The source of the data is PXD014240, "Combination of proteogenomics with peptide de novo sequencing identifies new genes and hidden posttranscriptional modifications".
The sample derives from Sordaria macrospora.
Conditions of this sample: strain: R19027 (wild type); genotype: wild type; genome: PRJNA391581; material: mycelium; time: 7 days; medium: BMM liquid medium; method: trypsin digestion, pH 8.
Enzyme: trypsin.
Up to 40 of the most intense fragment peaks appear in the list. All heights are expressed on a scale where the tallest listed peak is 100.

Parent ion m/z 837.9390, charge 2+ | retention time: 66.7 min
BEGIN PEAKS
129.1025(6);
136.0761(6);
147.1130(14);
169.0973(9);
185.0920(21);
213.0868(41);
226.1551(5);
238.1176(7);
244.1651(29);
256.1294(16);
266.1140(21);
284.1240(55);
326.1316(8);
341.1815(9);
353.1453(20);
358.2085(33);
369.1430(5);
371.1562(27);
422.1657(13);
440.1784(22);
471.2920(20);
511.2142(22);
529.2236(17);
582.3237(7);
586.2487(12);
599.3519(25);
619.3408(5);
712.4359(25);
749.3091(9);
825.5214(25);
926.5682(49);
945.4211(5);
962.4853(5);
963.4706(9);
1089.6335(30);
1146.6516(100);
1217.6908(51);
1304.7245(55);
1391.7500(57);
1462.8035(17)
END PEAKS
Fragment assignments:
  1146.65 y10
  1391.75 y13
  284.12 b3
  1304.72 y12
  1217.69 y11
  926.57 y8
  213.09 b2
  358.21 y3
  1089.63 y9
  244.17 y2
  371.16 b4
  825.52 y7
  599.35 y5
  712.44 y6
  511.21 b6-H2O
  440.18 b5-H2O
  266.11 b3-H2O
  185.09 a2
  353.15 b4-H2O
  471.29 y4
  1462.80 y14
  529.22 b6
  256.13 a3
  147.11 y1
  586.25 b7
  749.31 b8
  341.18 y3-NH3
  169.10 PA internal
  582.32 y5-NH3
  129.10 y1-H2O
  136.08 imm Y
  945.42 b10-H2O
  226.16 y2-H2O
What it could be:
1) DPASSAGYTLLQINPK (99%)
Elemental formula: C74H119N19O25
Mass error: +0.6 ppm
Share of listed intensity explained: 94%
Bonds covered: 14 of 15
Source protein: Elongator complex protein 2 (SMACR_04413, A0A8S8ZPV1)
Position in protein: 586-601
Taxon: Sordaria macrospora